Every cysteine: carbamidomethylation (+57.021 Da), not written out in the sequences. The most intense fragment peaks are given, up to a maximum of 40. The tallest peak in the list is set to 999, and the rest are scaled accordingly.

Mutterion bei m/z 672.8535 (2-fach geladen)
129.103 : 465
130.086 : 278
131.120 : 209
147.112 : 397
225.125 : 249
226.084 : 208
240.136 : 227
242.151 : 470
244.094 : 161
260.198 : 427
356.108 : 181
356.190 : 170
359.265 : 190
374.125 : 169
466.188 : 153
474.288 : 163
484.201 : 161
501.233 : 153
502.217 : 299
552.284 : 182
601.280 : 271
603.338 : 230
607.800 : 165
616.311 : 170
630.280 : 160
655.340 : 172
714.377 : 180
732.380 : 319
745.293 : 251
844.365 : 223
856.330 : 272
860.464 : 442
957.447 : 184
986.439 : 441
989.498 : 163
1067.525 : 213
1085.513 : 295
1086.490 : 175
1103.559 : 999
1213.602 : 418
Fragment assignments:
147.112: y(1)
260.198: y(2)
359.265: y(3)
474.288: y(4)
603.338: y(5)
732.380: y(6)
860.464: y(7)
989.498: y(8)
1103.559: y(9)
552.284: y(9)++
616.311: y(10)++
242.151: b(2)
356.190: b(3)
986.439: b(8)
1085.513: b(9)
129.103: y(1)-H2O
130.086: y(1)-NH3
714.377: y(6)-H2O
1213.602: y(10)-H2O
607.800: y(10)-NH3++
225.125: b(2)-NH3
226.084: internal-NE-H2O
244.094: internal-NE
501.233: internal-NEKE
502.217: internal-KEED
Candidates, best first:
  IQNEKEEDVLK (99%)
PTMs: none
Bonds covered: 10 of 10
Source protein: Phospholipid scramblase (PLSCR1, G1TPG1)
Residues: 201-211

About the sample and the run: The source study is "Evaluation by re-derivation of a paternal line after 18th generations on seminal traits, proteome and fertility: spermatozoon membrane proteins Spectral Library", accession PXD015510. The origin of the sample is Oryctolagus cuniculus cuniculus. Sample conditions: strain: paternal line R; material: spermatozoa. Protein digestion was performed with trypsin. Tandem mass spectra were obtained on TripleTOF 5600.